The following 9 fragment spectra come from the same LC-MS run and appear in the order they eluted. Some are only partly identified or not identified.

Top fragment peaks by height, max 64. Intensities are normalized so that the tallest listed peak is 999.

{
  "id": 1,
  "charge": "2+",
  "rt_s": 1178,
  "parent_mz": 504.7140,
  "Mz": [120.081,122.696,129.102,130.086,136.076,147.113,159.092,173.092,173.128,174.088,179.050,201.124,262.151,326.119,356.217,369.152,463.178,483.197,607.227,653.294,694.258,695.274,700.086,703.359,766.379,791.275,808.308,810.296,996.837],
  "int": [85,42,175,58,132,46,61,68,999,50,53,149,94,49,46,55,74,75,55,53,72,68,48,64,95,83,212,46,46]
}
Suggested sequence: unidentified

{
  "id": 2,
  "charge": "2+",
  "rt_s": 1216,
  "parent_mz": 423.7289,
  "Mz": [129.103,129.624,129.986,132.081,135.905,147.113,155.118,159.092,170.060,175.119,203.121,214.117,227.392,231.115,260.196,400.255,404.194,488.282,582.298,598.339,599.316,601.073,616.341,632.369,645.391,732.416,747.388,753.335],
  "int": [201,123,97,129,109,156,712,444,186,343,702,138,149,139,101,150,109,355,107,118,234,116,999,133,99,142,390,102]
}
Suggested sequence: VMQALER [moderate]
Matched peaks: {"y1": 175.119, "y4": 488.282, "y5": 616.341, "y6": 747.388, "b2": 231.115, "y5-NH3": 599.316, "a2": 203.121}

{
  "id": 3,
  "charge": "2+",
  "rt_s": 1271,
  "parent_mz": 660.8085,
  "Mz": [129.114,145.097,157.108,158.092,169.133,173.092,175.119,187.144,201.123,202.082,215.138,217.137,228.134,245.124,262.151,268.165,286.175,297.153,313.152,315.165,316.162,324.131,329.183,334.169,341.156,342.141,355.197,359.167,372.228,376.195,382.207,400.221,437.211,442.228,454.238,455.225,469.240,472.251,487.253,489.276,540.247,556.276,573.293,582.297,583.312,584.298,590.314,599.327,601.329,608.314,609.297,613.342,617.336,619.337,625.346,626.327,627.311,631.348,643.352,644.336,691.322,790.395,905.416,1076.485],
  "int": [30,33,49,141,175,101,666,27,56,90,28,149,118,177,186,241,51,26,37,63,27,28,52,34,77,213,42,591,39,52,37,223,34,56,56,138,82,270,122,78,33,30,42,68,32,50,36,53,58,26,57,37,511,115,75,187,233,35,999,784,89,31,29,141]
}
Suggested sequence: LMGNDVTDEQAK [moderate]
Matched peaks: {"y6": 691.322, "y7": 790.395, "y8": 905.416, "y10": 1076.485, "y2-NH3": 201.123, "y3-NH3": 329.183, "a2": 217.137}

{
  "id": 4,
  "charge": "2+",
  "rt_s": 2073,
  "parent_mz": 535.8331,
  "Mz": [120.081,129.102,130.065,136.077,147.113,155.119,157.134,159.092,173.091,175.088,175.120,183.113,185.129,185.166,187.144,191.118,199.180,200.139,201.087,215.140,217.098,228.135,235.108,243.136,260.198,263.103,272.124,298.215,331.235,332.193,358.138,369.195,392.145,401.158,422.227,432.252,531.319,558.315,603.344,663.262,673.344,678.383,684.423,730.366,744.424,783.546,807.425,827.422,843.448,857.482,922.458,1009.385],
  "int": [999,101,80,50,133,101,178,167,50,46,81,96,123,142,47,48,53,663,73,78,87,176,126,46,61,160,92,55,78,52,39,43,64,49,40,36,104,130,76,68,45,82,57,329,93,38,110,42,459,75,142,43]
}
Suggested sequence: no reliable match

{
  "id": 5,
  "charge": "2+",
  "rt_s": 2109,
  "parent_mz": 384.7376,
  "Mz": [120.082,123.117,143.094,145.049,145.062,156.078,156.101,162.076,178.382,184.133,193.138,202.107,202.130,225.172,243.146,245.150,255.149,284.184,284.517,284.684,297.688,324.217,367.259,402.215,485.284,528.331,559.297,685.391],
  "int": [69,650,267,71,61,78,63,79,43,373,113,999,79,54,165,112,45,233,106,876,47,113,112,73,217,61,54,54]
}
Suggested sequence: no reliable match

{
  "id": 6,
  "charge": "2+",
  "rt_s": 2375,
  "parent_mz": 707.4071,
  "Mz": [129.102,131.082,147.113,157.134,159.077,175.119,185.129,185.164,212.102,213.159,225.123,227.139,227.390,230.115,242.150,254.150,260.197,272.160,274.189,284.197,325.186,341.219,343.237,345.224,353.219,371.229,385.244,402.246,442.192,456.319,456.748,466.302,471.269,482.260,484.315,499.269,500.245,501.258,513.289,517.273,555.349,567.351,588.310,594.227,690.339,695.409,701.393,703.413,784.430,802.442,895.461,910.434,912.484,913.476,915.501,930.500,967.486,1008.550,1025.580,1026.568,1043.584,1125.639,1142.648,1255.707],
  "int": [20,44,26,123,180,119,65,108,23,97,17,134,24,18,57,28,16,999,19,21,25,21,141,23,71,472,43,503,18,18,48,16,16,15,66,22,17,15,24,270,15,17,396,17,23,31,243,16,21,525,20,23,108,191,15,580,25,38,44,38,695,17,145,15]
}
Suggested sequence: not identified

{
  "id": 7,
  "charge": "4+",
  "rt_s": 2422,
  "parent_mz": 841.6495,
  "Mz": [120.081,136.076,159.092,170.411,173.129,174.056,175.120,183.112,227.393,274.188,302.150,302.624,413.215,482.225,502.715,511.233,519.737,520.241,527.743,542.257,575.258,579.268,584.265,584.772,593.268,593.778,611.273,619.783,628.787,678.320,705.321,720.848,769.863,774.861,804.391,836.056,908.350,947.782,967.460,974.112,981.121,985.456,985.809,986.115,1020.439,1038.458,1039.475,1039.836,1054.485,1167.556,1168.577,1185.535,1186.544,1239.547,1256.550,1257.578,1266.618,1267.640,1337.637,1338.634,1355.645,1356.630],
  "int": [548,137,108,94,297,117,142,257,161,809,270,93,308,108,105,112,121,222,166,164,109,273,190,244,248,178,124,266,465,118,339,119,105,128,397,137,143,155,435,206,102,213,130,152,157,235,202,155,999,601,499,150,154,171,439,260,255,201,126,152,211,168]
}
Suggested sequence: unidentified

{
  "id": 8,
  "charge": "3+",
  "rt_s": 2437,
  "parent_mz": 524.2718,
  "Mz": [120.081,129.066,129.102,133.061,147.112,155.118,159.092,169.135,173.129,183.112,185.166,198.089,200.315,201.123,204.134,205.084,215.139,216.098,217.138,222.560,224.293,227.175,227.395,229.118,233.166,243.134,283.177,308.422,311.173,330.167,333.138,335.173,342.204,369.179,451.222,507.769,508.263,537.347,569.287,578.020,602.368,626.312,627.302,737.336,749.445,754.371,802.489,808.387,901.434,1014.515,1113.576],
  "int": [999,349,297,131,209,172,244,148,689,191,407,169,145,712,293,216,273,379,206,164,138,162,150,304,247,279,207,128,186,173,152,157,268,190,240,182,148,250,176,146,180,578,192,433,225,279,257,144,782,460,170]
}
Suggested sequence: unidentified

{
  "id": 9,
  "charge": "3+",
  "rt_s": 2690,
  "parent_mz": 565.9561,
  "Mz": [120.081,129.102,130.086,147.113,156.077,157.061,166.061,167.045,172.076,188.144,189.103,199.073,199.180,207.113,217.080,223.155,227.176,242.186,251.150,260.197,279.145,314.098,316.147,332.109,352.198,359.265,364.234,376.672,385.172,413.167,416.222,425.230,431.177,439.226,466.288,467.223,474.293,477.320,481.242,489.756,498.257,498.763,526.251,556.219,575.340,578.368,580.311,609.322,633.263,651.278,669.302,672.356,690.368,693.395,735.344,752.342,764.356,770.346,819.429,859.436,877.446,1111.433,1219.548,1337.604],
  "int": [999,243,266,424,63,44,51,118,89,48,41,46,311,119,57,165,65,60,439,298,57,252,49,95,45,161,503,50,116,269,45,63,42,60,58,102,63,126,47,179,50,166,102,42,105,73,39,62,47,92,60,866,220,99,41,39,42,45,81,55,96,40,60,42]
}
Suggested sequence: unassigned

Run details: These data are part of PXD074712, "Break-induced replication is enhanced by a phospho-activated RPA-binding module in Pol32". The study covers Escherichia coli and Saccharomyces cerevisiae. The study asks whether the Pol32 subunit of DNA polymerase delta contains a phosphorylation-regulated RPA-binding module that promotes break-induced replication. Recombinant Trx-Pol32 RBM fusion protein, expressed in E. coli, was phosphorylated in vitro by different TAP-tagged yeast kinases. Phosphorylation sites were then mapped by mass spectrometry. Conditions of this sample: material: recombinant Trx-Pol32 RBM (aa 248-264) fusion protein expressed in E. coli; treatment: in vitro kinase reaction with TAP-tagged Cdc5. Digestion: trypsin. Data were collected with HCD fragmentation on Orbitrap Exploris 480.